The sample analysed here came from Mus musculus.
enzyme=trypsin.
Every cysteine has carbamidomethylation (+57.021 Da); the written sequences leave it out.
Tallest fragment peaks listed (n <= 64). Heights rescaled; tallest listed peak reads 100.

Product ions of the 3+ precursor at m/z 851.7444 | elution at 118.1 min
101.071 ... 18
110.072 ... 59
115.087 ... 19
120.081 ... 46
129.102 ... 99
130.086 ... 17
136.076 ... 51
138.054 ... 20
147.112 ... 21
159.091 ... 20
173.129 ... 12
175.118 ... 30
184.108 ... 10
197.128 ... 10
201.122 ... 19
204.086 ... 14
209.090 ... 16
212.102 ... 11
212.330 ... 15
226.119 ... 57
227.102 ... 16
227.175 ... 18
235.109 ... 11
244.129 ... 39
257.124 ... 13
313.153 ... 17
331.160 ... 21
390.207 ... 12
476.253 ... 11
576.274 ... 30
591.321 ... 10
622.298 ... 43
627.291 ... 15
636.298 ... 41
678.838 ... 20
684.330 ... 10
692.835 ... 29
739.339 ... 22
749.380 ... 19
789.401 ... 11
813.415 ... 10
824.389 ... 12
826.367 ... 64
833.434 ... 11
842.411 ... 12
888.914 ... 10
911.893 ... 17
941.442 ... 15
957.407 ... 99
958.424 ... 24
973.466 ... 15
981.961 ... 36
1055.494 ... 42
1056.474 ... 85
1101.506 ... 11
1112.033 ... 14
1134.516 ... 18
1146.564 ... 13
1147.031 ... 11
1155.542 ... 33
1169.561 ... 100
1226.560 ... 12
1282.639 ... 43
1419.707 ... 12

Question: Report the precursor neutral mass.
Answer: The neutral mass is 2552.211 Da, from (m/z − 1.00728) × 3.

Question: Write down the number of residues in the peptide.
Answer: The peptide has 21 residues.

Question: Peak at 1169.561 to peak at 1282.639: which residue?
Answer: Peak-to-peak difference 113.078; matches leucine or isoleucine (L/I), residue mass 113.084.

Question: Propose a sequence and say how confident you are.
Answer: {"DKSLFWENNHLLVMSYGENTR": 0.99}

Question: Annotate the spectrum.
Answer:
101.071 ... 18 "n/a"
110.072 ... 59 "imm H"
115.087 ... 19 "n/a"
120.081 ... 46 "imm F"
129.102 ... 99 "n/a"
130.086 ... 17 "n/a"
136.076 ... 51 "imm Y"
138.054 ... 20 "n/a"
147.112 ... 21 "n/a"
159.091 ... 20 "imm W"
173.129 ... 12 "internal-SL-CO"
175.118 ... 30 "y1"
184.108 ... 10 "n/a"
197.128 ... 10 "n/a"
201.122 ... 19 "internal-SL"
204.086 ... 14 "n/a"
209.090 ... 16 "n/a"
212.102 ... 11 "n/a"
212.330 ... 15 "n/a"
226.119 ... 57 "b2-H2O"
227.102 ... 16 "b2-NH3"
227.175 ... 18 "internal-LL"
235.109 ... 11 "n/a"
244.129 ... 39 "b2"
257.124 ... 13 "n/a"
313.153 ... 17 "b3-H2O"
331.160 ... 21 "b3"
390.207 ... 12 "y3"
476.253 ... 11 "n/a"
576.274 ... 30 "y5"
591.321 ... 10 "b5"
622.298 ... 43 "n/a"
627.291 ... 15 "b10-H2O²⁺"
636.298 ... 41 "b10²⁺"
678.838 ... 20 "n/a"
684.330 ... 10 "b11-NH3²⁺"
692.835 ... 29 "b11²⁺"
739.339 ... 22 "y6"
749.380 ... 19 "b12²⁺"
789.401 ... 11 "n/a"
813.415 ... 10 "n/a"
824.389 ... 12 "y14²⁺"
826.367 ... 64 "y7"
833.434 ... 11 "n/a"
842.411 ... 12 "n/a"
888.914 ... 10 "y15²⁺"
911.893 ... 17 "n/a"
941.442 ... 15 "n/a"
957.407 ... 99 "y8"
958.424 ... 24 "n/a"
973.466 ... 15 "n/a"
981.961 ... 36 "y16²⁺"
1055.494 ... 42 "y17²⁺"
1056.474 ... 85 "y9"
1101.506 ... 11 "n/a"
1112.033 ... 14 "y18²⁺"
1134.516 ... 18 "b9"
1146.564 ... 13 "y19-H2O²⁺"
1147.031 ... 11 "y19-NH3²⁺"
1155.542 ... 33 "y19²⁺"
1169.561 ... 100 "y10"
1226.560 ... 12 "n/a"
1282.639 ... 43 "y11"
1419.707 ... 12 "y12"

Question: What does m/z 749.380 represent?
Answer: That's b12²⁺ at m/z 749.380, in other words the first 12 residues (DKSLFWENNHLL), charge 2+.

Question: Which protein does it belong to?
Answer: ADP-ribosyl cyclase/cyclic ADP-ribose hydrolase 2 (Bst1, Q64277), residues 97 to 117.